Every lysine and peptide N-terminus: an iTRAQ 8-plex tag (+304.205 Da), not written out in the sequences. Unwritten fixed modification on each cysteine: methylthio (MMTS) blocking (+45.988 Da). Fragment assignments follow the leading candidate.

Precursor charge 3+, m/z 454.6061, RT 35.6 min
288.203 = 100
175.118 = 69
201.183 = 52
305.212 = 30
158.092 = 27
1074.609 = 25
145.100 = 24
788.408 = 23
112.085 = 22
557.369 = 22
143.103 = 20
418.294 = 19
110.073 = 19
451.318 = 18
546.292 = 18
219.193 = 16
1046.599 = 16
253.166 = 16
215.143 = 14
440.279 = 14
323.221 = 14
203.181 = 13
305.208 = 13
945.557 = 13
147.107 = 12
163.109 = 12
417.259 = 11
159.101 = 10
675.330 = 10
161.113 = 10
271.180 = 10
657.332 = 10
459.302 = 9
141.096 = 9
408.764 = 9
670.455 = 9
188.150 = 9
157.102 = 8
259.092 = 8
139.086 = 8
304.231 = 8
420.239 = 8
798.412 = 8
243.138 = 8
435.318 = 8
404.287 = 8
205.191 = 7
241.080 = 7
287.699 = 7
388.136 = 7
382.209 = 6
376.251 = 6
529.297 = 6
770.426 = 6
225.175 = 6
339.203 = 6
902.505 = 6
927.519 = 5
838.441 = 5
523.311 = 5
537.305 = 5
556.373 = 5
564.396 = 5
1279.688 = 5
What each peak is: 288.203 -> y2+ | 175.118 -> y1+ | 305.212 -> tag ion | 158.092 -> y1-NH3+ | 1074.609 -> b6+ | 788.408 -> y6+ | 557.369 -> b2-NH3+ | 418.294 -> b1+ | 546.292 -> y4+ | 945.557 -> b5+ | 675.330 -> y5+ | 271.180 -> y2-NH3+ | 408.764 -> b4++ | 670.455 -> b3-NH3+ | 259.092 -> int(EE) | 241.080 -> int(EE-H2O) | 287.699 -> b2++ | 388.136 -> int(EEE) | 529.297 -> b6-NH3++
Suggested sequence: LRIEEEIR
Posterior probability: 0.99
Alternatives: none
Theoretical neutral mass: 1360.7981 Da | Bonds covered: 7 of 7 | Source protein: Plectin (PLEC, Q15149) | Protein positions: 1585-1592 | Taxon: Homo sapiens | Precursor neutral mass: 1360.796 Da | Order not shown by the fragments: none

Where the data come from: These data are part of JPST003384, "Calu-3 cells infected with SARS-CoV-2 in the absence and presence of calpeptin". The sample was taken from Homo sapiens. Proteins were cut into peptides with trypsin. Instrument for these spectra: TripleTOF 5600.